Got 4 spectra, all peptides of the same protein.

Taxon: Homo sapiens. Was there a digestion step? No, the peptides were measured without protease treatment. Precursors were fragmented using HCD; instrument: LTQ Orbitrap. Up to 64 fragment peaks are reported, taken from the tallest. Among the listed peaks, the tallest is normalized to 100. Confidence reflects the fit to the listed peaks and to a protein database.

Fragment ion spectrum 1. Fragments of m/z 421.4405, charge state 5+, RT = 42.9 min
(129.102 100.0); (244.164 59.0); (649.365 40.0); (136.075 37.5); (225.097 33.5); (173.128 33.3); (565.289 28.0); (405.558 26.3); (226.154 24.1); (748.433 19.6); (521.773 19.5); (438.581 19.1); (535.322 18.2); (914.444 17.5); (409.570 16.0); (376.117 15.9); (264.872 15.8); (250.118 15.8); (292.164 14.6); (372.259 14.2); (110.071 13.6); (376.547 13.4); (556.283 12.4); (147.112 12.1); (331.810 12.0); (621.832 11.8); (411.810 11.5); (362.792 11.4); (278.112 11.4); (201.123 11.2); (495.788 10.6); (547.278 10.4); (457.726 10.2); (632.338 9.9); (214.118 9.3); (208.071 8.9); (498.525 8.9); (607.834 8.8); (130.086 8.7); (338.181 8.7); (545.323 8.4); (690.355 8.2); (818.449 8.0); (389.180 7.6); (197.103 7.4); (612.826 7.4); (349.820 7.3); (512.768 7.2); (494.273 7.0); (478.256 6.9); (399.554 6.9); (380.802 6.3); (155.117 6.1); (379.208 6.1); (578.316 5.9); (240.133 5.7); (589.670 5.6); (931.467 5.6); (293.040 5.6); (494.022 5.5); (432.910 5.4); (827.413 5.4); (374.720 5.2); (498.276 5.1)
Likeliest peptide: LSHLRQYEKSIVNYKPK [99%]
Annotation:
110.071  imm(H)
129.102  y1-H2O+
130.086  y1-NH3+
136.075  imm(Y)
147.112  y1+
173.128  a2+
201.123  b2+
226.154  y2-H2O+
244.164  y2+
338.181  b3+
372.259  y3+
374.720  y6++
535.322  y4+
578.316  b9++
612.826  b10-H2O++
621.832  b10++
632.338  y5-NH3+
649.365  y5+
748.433  y6+
818.449  y13-NH3++

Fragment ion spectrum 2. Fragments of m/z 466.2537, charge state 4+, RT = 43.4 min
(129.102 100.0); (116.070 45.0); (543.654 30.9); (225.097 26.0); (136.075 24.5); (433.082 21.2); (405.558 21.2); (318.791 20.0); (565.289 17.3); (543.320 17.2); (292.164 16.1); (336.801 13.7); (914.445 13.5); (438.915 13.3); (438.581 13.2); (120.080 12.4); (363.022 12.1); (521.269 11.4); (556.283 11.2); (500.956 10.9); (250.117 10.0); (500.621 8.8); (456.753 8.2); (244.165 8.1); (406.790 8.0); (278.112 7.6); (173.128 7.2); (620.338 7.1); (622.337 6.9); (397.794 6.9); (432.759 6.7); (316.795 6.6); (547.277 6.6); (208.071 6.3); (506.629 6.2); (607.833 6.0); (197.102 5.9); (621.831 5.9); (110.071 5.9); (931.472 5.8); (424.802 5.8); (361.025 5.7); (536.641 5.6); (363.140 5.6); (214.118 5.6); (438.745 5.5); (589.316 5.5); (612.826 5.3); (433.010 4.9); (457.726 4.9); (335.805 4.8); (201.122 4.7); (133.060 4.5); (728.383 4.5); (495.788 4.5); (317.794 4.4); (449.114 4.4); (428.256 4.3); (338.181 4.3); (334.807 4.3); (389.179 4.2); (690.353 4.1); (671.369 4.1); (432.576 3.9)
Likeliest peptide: SHLRQYEKSIVNYKP [99%]
Annotation:
110.071  imm(H)
116.070  y1+
136.075  imm(Y)
197.102  a2+
225.097  b2+
244.165  y2+
338.181  b3+
457.726  b7++
521.269  y4+
556.283  b9-H2O++
565.289  b9++
612.826  b10-H2O++
620.338  y5+
621.831  b10++
622.337  b5+
671.369  b11++
728.383  b12++
914.445  b7+

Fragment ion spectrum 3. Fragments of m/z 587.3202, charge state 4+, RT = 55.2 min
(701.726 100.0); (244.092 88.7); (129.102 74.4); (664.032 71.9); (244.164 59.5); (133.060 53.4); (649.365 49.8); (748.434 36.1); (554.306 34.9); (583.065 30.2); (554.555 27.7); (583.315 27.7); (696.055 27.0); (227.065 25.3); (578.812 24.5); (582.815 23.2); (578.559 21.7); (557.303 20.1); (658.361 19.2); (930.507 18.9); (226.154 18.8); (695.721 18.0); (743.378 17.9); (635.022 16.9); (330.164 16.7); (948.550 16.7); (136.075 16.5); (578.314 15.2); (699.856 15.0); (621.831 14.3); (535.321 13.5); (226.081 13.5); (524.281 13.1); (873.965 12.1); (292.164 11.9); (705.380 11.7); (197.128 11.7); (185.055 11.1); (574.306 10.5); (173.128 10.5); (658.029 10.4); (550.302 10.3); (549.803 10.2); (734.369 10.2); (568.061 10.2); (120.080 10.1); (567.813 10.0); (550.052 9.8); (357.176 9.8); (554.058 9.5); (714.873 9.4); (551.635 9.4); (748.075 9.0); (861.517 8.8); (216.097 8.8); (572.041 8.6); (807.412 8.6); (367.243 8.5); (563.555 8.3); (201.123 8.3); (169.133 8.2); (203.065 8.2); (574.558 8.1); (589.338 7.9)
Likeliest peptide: DQLSHLRQYEKSIVNYKPK [99%]
Annotation:
129.102  y1-H2O+
136.075  imm(Y)
173.128  LS-CO internal
201.123  LS internal
216.097  a2+
226.081  b2-H2O+
226.154  y2-H2O+
227.065  b2-NH3+
244.092  b2+
244.164  y2+
292.164  YK internal
357.176  b3+
535.321  y4+
551.635  y13+++
582.815  precursor-H2O++++
583.065  precursor-NH3++++
583.315  precursor-NH3++++ iso1
589.338  y14+++
635.022  y15+++
649.365  y5+
664.032  y16+++
699.856  b11++
701.726  y17+++
734.369  b12-H2O++
743.378  b12++
748.434  y6+
861.517  y7+
948.550  y8+

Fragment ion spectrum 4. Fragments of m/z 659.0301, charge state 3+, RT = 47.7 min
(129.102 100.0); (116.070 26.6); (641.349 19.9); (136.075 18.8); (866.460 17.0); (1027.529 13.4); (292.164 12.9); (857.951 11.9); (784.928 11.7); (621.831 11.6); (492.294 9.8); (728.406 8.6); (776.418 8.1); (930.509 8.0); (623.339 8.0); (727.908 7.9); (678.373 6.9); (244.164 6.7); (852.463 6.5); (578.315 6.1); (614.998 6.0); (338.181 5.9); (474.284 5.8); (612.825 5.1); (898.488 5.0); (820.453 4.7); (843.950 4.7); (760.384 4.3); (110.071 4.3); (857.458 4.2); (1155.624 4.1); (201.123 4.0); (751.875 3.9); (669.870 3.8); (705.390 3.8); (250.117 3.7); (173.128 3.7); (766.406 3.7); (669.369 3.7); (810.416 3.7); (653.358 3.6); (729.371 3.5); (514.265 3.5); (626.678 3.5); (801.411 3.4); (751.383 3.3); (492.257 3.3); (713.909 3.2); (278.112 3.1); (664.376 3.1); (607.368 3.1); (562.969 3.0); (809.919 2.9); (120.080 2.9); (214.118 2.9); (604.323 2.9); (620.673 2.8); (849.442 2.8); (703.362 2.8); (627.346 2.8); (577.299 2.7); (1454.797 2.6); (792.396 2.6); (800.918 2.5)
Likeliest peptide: LSHLRQYEKSIVNYKP [99%]
Annotation:
110.071  imm(H)
116.070  y1+
136.075  imm(Y)
173.128  a2+
201.123  b2+
214.118  VN internal
244.164  y2+
250.117  NY-CO internal
278.112  NY internal
292.164  YK internal
338.181  b3+
514.265  b8++
578.315  b9++
607.368  b5+
612.825  b10-H2O++
621.831  b10++
653.358  precursor-NH3+++
669.369  b11-H2O++
669.870  b11-H2O++ iso1
678.373  b11++
727.908  b12++
728.406  b12++ iso1
776.418  b13-NH3++
784.928  b13++
820.453  y7+
857.458  b14-H2O++
857.951  b14-NH3++
866.460  b14++
898.488  b7+
930.509  b15++
1027.529  b8+
1155.624  b9+
1454.797  b12+

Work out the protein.
Alpha-actinin-1 (ACTN1, P12814).

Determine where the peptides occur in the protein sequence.
DQLSHLRQYEKSIVNYKPK (666-684), LSHLRQYEKSIVNYKP (668-683), LSHLRQYEKSIVNYKPK (668-684), SHLRQYEKSIVNYKP (669-683).

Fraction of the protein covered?
19 of 892 residues; coverage 2%.